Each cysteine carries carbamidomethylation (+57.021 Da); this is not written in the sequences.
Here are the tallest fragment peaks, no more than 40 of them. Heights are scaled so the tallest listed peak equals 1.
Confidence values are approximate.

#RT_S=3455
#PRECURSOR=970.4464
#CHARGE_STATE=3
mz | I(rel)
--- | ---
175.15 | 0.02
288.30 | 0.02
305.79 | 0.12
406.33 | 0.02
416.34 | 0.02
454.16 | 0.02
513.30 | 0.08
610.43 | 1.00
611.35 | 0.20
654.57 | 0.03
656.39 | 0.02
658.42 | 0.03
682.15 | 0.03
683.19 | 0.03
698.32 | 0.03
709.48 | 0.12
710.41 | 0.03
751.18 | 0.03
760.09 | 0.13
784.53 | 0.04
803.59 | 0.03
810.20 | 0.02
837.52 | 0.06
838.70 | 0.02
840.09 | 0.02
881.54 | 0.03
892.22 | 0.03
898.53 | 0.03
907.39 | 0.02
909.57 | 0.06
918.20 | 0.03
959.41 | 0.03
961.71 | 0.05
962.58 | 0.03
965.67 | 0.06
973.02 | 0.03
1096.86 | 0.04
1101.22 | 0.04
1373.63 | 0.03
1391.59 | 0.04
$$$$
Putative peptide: VKLDDSADDDDDSPGGPNMQQVPPQLR [99%]
Explained intensity: 83% | Backbone bonds with an ion: 14 of 26 | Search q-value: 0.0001 | Measured neutral mass: 2908.317 Da
Assignments:
610.43	y5
611.35	y5 isotope
760.09	y14++
709.48	y6
305.79	y5++
513.30	y4
965.67	y8
909.57	y17-H2O++
837.52	y7
1101.22	b21++
1391.59	b13
654.57	y11++
973.02	b19++
658.42	b6
959.41	b9
803.59	y15++
1373.63	b13-H2O
710.41	y6 isotope
898.53	b18-H2O++
416.34	y3
907.39	b18++
288.30	y2
175.15	y1
838.70	y7 isotope

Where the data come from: The origin of the sample is Methylorubrum extorquens PA1. Sample conditions: strain: PA1; material: bacterial cells; setting: in planta (Arabidopsis thaliana phyllosphere). The peptides result from digestion with trypsin. Setup: Orbitrap Fusion, HCD. Fragment tolerance: 0.5 m/z.